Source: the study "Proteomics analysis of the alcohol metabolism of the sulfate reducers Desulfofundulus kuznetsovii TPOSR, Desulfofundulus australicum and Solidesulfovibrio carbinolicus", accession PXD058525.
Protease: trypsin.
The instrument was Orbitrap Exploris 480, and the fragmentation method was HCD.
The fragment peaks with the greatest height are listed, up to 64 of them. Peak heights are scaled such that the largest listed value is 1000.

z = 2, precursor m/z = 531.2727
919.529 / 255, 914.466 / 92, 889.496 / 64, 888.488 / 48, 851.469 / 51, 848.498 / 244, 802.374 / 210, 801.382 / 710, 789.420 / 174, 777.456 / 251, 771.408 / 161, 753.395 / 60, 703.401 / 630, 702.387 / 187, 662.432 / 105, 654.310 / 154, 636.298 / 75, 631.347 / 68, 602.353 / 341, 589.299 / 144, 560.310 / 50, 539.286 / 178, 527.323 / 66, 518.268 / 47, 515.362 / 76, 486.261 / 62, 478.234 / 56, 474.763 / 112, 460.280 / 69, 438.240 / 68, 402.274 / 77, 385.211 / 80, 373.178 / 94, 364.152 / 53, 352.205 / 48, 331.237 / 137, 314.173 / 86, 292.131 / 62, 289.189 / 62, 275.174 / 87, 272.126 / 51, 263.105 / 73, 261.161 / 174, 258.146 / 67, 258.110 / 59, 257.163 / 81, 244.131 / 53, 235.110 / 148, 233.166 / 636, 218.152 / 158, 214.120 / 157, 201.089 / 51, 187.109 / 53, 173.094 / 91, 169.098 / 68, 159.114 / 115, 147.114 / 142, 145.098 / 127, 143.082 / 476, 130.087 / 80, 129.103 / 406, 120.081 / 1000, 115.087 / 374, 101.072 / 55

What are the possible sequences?
FLFDTYQK, 0.99

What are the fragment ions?
mz,ion
147.114,y1
275.174,y2
438.240,y3
539.286,y4
654.310,y5
801.382,y6
914.466,y7
261.161,b2
129.103,y1-H2O
130.087,y1-NH3
257.163,y2-H2O
258.146,y2-NH3
636.298,y5-H2O
233.166,a2
364.152,internal-FDT
101.072,Imm-Q
120.081,Imm-F
Probable co-eluting peptide: DFKPTLSVTAAELAK (3+, m/z 530.97): y2 218.152, b2 263.105, y3 331.237, y4 460.280, b5 589.299, y6 602.353, b6 702.387, y7 703.401, b7 789.420, b8 888.488